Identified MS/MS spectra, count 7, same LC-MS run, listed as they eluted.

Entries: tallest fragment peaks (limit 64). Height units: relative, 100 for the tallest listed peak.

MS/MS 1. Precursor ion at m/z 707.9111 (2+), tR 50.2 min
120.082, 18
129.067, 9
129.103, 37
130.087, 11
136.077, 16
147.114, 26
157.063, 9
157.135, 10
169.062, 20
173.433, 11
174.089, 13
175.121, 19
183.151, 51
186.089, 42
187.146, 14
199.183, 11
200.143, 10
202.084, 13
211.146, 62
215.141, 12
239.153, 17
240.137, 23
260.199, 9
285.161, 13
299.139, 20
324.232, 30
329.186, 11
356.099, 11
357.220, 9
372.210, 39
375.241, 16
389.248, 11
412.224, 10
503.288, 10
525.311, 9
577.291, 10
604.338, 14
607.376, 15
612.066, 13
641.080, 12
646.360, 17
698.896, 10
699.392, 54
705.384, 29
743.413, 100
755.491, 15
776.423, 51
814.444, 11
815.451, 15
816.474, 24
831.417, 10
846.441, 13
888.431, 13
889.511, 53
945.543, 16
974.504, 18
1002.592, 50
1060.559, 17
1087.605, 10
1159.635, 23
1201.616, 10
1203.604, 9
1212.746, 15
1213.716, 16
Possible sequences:
1. NSPIILATSEGAIK at M+1 - almost certain
Monoisotopic mass: 1412.7875 Da; Backbone bonds with an ion: 9 of 13
Identified fragments:
* 129.103 = y1-H2O
* 130.087 = y1-NH3
* 147.114 = y1
* 174.089 = a2
* 202.084 = b2
* 260.199 = y2
* 299.139 = b3
* 324.232 = int PII
* 412.224 = b4
* 525.311 = b5
* 604.338 = y6
* 698.896 = prec-NH3^2+
* 699.392 = prec-NH3^2+ isotope
* 705.384 = y7
* 776.423 = y8
* 889.511 = y9
* 1002.592 = y10
* 1212.746 = y12

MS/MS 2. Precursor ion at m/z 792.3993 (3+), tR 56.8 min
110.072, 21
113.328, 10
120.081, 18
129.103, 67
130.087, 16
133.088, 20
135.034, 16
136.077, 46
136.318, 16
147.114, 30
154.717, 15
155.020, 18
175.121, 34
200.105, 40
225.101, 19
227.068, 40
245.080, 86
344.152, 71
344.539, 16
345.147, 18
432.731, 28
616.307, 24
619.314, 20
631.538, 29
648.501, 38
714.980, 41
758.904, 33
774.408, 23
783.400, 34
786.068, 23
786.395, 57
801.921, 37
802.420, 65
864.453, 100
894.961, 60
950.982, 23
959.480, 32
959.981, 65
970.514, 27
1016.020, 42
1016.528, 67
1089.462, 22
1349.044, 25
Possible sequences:
1. EDVLEWSHGEVTKPETINYK at M+1 - highly likely
Monoisotopic mass: 2373.1489 Da; Backbone bonds with an ion: 7 of 19
Identified fragments:
* 110.072 = immonium H
* 129.103 = y1-H2O
* 130.087 = y1-NH3
* 136.077 = immonium Y
* 147.114 = y1
* 225.101 = int SH
* 227.068 = b2-H2O
* 245.080 = b2
* 344.152 = b3
* 432.731 = y7^2+
* 786.068 = prec-H2O^3+
* 786.395 = prec-NH3^3+
* 801.921 = y14^2+
* 802.420 = y14^2+ isotope
* 864.453 = y7
* 894.961 = y15^2+
* 959.480 = y16^2+
* 959.981 = y16^2+ isotope
* 1016.020 = y17^2+
* 1016.528 = y17^2+ isotope

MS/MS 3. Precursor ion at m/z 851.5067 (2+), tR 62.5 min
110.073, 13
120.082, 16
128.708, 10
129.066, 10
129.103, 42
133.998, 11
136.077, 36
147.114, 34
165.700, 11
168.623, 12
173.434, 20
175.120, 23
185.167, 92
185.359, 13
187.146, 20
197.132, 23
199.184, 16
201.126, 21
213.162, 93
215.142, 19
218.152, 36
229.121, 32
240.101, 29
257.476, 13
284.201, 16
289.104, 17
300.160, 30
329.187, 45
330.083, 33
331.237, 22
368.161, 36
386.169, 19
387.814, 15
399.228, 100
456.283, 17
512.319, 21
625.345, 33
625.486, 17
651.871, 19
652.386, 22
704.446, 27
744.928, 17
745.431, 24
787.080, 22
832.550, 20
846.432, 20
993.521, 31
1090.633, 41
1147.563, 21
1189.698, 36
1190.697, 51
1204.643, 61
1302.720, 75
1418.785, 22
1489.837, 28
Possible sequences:
1. VIADIVEEKPYLIAK at M+1 - almost certain
Monoisotopic mass: 1699.9760 Da; Backbone bonds with an ion: 10 of 14
Identified fragments:
* 129.103 = y1-H2O
* 136.077 = immonium Y
* 147.114 = y1
* 185.167 = a2
* 201.126 = y2-NH3
* 213.162 = b2
* 218.152 = y2
* 284.201 = b3
* 300.160 = int IAD
* 331.237 = y3
* 399.228 = b4
* 512.319 = b5
* 704.446 = y6
* 744.928 = y13^2+
* 745.431 = y13^2+ isotope
* 832.550 = y7
* 1090.633 = y9
* 1189.698 = y10
* 1190.697 = y10 isotope

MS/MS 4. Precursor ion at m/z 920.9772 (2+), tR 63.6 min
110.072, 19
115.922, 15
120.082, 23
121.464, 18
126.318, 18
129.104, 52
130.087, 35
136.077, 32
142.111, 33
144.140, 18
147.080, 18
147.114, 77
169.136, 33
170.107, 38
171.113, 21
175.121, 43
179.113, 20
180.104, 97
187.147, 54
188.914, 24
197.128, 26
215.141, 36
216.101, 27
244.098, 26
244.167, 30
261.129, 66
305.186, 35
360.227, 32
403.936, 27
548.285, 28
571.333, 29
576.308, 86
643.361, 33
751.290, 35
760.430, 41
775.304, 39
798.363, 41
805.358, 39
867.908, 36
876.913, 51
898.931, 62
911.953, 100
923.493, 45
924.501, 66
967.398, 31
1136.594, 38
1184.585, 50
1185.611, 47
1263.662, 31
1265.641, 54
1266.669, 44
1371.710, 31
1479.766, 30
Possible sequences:
1. LM[Oxidation]TNVENVYAIGDVTGK at M+1 - almost certain
Monoisotopic mass: 1838.9084 Da; Backbone bonds with an ion: 8 of 16
Identified fragments:
* 129.104 = y1-H2O
* 130.087 = y1-NH3
* 136.077 = immonium Y
* 147.114 = y1
* 261.129 = b2
* 305.186 = y3
* 576.308 = y6
* 760.430 = y8
* 911.953 = prec-NH3^2+
* 923.493 = y9
* 924.501 = y9 isotope
* 1136.594 = y11
* 1265.641 = y12

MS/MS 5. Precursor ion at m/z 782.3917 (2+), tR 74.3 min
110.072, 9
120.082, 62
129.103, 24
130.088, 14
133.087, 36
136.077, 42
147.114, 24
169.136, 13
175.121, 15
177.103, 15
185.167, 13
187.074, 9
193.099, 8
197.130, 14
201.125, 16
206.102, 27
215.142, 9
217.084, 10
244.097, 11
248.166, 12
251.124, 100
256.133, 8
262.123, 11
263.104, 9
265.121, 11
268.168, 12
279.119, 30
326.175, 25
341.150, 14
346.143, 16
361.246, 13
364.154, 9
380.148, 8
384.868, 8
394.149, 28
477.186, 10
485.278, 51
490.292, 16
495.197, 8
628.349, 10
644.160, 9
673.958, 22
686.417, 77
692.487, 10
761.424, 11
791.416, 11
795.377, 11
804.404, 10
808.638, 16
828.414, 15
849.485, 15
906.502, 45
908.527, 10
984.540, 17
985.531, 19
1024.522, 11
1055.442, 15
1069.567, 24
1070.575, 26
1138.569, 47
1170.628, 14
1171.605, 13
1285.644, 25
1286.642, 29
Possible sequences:
1. MFDTYGYPVELTK - highly likely
Monoisotopic mass: 1562.7327 Da; Precursor error: +23.1 ppm; Backbone bonds with an ion: 10 of 12
Identified fragments:
* 120.082 = immonium F
* 129.103 = y1-H2O
* 130.088 = y1-NH3
* 136.077 = immonium Y
* 147.114 = y1
* 169.136 = int PV-CO
* 197.130 = int PV
* 215.142 = int LT
* 217.084 = int DT
* 248.166 = y2
* 251.124 = a2
* 263.104 = int FD
* 265.121 = int TY
* 279.119 = b2
* 326.175 = int PVE
* 346.143 = int FDT-H2O
* 361.246 = y3
* 364.154 = int FDT
* 380.148 = int DTY
* 394.149 = b3
* 477.186 = b4-H2O
* 490.292 = y4
* 495.197 = b4
* 686.417 = y6
* 849.485 = y7
* 906.502 = y8
* 1069.567 = y9
* 1070.575 = y9 isotope
* 1285.644 = y11
* 1286.642 = y11 isotope

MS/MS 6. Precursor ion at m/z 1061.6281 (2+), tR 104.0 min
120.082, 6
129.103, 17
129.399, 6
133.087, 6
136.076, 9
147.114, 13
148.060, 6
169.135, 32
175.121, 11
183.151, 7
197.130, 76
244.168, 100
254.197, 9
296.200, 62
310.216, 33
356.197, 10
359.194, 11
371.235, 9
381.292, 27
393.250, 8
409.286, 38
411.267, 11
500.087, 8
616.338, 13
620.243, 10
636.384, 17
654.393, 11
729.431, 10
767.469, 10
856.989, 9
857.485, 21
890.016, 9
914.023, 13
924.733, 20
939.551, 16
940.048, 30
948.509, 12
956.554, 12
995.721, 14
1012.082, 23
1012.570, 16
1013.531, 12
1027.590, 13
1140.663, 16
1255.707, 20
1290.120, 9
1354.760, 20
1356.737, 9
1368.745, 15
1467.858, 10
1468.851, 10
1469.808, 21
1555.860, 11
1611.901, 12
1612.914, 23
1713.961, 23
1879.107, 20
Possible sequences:
1. VPVITGSLVDLAVQLEKDPK at M+1 - almost certain
Monoisotopic mass: 2120.2093 Da; Backbone bonds with an ion: 16 of 19
Identified fragments:
* 129.103 = y1-H2O
* 147.114 = y1
* 169.135 = a2
* 197.130 = b2
* 244.168 = y2
* 296.200 = b3
* 310.216 = int PVI
* 359.194 = y3
* 371.235 = int LEK
* 381.292 = a4
* 409.286 = b4
* 411.267 = int PVIT
* 616.338 = y5
* 636.384 = b7-H2O
* 654.393 = b7
* 729.431 = y6
* 767.469 = b8
* 856.989 = y16^2+
* 857.485 = y7
* 939.551 = b18^2+
* 940.048 = b18^2+ isotope
* 956.554 = y8
* 1027.590 = y9
* 1140.663 = y10
* 1255.707 = y11
* 1354.760 = y12
* 1467.858 = y13
* 1468.851 = y13 isotope
* 1611.901 = y15
* 1612.914 = y15 isotope

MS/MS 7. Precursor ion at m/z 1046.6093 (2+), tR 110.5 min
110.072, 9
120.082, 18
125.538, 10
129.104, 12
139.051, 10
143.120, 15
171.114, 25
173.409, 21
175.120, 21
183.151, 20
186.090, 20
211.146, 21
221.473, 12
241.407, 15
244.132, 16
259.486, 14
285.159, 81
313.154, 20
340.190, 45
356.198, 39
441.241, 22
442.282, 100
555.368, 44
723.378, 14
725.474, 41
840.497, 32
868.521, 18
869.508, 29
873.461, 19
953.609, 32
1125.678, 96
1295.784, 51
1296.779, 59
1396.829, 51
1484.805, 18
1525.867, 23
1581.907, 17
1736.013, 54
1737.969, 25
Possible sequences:
1. AVNAPLETGITAIDAVLPIGR at M+1 - almost certain
Monoisotopic mass: 2090.1736 Da; Backbone bonds with an ion: 12 of 20
Identified fragments:
* 143.120 = a2
* 171.114 = b2
* 175.120 = y1
* 183.151 = int PL-CO
* 186.090 = int NA
* 211.146 = int PL
* 285.159 = b3
* 340.190 = int PLE
* 356.198 = b4
* 441.241 = int PLET
* 442.282 = y4
* 555.368 = y5
* 725.474 = y7
* 840.497 = y8
* 1125.678 = y11
* 1295.784 = y13
* 1296.779 = y13 isotope
* 1396.829 = y14
* 1525.867 = y15
* 1736.013 = y17

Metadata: Peptides were produced with trypsin as the protease. Which instrument and fragmentation? Orbitrap Fusion and HCD.